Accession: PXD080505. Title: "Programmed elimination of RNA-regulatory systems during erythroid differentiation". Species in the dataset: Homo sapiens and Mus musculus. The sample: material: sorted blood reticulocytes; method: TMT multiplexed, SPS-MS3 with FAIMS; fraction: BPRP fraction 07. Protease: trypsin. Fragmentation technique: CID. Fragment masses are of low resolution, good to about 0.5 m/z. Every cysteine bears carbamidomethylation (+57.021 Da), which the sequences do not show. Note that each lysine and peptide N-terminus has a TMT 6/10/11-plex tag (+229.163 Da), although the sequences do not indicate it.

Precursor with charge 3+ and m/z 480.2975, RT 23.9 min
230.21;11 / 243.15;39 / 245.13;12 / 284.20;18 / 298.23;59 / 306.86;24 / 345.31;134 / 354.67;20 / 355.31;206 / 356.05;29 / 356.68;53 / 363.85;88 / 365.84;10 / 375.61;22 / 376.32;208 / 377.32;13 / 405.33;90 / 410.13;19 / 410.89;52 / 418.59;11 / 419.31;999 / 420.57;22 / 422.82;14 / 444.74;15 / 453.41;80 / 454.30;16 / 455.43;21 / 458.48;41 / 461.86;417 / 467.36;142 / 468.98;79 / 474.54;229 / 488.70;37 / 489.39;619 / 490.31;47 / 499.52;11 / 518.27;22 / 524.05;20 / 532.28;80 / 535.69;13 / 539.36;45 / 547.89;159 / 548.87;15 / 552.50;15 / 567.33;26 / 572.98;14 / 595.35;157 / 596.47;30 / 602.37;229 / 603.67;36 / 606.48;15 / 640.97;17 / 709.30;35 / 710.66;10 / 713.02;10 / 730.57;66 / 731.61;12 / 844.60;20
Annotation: 376.32 y1, 489.39 y2, 602.37 y3, 730.57 y4, 844.60 y5, 547.89 y7++, 345.31 b1, 595.35 b3, 298.23 b3++, 709.30 b4, 355.31 b4++, 419.31 b5++, 532.28 b7++, 567.33 a3, 474.54 precursor-H2O+++, 377.32 y1 iso1, 490.31 y2 iso1, 596.47 b3 iso1, 731.61 y4 iso1
Potential peptides:
#1 DLHNQIIK (99%)
Theoretical neutral mass: 1437.8709 Da
Error: -0.2 ppm
Matched intensity: 67%
Cleavages seen: 6 of 7
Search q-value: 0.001
Source protein: Unconventional myosin-IXb (Myo9b, Q9QY06)
Taxon: Mus musculus
Stretches of unproven order: L2-H3